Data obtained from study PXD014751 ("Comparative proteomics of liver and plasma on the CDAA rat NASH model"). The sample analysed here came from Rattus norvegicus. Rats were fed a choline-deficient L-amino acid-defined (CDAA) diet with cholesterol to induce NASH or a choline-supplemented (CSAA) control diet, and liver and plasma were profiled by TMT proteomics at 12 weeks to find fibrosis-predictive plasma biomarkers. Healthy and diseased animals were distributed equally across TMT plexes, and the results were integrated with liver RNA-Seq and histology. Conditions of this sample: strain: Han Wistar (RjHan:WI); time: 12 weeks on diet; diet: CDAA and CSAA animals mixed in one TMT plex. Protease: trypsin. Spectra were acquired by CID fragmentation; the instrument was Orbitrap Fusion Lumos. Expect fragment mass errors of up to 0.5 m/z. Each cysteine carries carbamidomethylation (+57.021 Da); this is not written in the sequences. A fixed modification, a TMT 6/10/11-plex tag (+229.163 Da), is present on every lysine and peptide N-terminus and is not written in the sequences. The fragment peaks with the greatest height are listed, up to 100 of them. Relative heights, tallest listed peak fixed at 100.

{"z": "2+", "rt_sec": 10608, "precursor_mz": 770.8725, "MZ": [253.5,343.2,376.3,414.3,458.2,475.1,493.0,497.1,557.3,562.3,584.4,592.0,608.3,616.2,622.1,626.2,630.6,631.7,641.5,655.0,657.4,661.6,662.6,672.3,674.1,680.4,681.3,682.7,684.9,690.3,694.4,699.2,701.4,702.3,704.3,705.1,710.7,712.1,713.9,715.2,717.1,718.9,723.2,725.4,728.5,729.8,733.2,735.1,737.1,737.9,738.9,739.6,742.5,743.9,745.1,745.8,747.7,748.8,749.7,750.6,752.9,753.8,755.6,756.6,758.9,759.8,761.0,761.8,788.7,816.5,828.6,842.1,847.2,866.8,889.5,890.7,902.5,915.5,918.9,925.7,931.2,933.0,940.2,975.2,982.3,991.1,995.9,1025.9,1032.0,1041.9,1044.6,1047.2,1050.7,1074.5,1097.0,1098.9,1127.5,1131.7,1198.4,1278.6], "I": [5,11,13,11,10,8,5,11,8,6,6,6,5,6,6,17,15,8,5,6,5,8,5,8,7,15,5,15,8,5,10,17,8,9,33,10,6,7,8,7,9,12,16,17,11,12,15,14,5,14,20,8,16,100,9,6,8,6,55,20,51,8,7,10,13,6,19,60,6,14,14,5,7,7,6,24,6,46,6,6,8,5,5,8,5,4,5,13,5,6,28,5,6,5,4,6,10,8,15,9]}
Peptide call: IAPSFAVESM(ox)ED, near certain
Calculated mass: 1539.7330 Da | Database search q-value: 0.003 | Protein: Carbamoyl-phosphate synthase [ammonia], mitochondrial (Cps1, P07756) | Precursor neutral mass: 1539.730 Da | Peptide ends: one end was not made by the enzyme
Annotated peaks:
b1	343.2
b2	414.3
y4	497.1
y5	626.2
y6	725.4
p-18^2+	761.8
b6	816.5
b7	915.5
b8	1044.6
y10	1127.5
b9	1131.7
y11	1198.4
b10	1278.6